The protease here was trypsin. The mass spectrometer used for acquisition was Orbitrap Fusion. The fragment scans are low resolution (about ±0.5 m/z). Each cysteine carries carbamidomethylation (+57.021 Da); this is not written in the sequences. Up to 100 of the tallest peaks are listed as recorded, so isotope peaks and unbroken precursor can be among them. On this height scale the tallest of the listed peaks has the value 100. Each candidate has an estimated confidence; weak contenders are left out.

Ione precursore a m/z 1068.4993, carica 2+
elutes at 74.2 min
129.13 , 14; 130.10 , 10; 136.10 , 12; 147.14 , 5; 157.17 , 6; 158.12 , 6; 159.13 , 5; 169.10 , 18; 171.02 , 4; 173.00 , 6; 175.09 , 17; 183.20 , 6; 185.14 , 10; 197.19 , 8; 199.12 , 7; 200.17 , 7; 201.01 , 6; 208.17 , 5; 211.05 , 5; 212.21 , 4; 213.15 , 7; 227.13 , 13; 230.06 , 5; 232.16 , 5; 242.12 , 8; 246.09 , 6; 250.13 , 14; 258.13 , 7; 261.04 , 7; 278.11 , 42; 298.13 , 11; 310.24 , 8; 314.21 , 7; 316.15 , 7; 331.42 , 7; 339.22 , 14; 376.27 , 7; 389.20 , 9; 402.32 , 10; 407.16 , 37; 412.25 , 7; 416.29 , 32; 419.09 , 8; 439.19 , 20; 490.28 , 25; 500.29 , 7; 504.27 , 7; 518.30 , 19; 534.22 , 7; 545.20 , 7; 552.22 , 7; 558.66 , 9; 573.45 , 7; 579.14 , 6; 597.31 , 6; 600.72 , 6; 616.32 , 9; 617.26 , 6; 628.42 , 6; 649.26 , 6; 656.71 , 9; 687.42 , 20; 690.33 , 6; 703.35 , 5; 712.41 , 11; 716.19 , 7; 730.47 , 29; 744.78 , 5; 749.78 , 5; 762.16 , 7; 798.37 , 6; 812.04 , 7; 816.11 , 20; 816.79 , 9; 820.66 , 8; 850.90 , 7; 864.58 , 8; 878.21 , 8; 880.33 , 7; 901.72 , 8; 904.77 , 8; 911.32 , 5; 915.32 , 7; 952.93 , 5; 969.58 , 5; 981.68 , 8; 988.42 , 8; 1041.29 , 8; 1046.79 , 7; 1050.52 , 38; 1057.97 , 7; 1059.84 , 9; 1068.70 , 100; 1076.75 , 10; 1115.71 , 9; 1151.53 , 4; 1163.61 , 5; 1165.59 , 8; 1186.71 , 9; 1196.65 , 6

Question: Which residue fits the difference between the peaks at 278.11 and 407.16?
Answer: The two peaks differ by 129.05; this matches glutamate (E), residue mass 129.04.

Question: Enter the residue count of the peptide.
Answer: The peptide is 20 residues long.

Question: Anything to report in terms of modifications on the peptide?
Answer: Yes, this peptide has oxidation on M8.

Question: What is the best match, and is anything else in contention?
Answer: NYEVPEAM(ox)AAEVEASLPGSR, high, 99%

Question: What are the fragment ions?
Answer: 175.09 is y1; 416.29 is y4; 616.32 is y6; 687.42 is y7; 1115.71 is y11; 1186.71 is y12; 816.11 is y16^2; 278.11 is b2; 407.16 is b3; 158.12 is y1-NH3; 798.37 is y8-H2O; 261.04 is b2-NH3; 389.20 is b3-H2O; 250.13 is a2; 136.10 is immonium Y

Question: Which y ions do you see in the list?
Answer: y1, y4, y6, y7, y11, y12 and y16.

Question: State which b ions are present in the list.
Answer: b2 and b3.

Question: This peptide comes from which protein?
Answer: Purine nucleoside phosphorylase (MSMEG_4221, A0R010), residues 154 to 173.